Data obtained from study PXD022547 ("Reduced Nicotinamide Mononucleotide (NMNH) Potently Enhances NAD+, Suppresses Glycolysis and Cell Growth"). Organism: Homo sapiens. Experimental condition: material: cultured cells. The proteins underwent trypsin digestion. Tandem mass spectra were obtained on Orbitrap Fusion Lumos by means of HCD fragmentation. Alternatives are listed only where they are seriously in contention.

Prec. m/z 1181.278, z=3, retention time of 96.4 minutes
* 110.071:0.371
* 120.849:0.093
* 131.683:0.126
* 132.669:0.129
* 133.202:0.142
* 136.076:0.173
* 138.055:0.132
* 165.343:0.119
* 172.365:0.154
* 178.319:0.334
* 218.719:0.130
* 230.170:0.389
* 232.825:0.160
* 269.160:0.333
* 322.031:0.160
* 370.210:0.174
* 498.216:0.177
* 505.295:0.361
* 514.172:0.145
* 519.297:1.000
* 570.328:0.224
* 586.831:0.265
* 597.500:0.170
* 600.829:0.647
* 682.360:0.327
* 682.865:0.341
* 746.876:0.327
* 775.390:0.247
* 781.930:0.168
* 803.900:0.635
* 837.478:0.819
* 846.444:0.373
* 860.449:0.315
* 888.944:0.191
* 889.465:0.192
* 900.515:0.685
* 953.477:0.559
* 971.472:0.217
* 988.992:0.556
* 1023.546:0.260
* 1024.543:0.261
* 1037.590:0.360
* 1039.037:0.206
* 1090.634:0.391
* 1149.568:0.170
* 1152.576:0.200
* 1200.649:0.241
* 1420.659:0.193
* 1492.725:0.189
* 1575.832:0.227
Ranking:
1. [TMT6plex]-ILTVEDHYYEGGIGEAVSSAVVGEPGITVTHL [99%]
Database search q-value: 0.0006
Taxon: Homo sapiens
Precursor neutral mass: 3540.812 Da
Specificity: one end was not made by the enzyme
Fragment assignments:
y2: 269.160
y3: 370.210
y5: 570.328
y8: 837.478
y10: 1023.546
b6: 900.515
b7: 1037.590
b7++: 519.297
b8: 1200.649
b8++: 600.829
b9++: 682.360
b10: 1492.725
b10++: 746.876
b11++: 775.390
b12++: 803.900
b13++: 860.449
b14++: 888.944
b15++: 953.477
b16++: 988.992
imm H: 110.071
imm Y: 136.076
whole tag: 230.170
b9++ M+1: 682.865
y10 M+1: 1024.543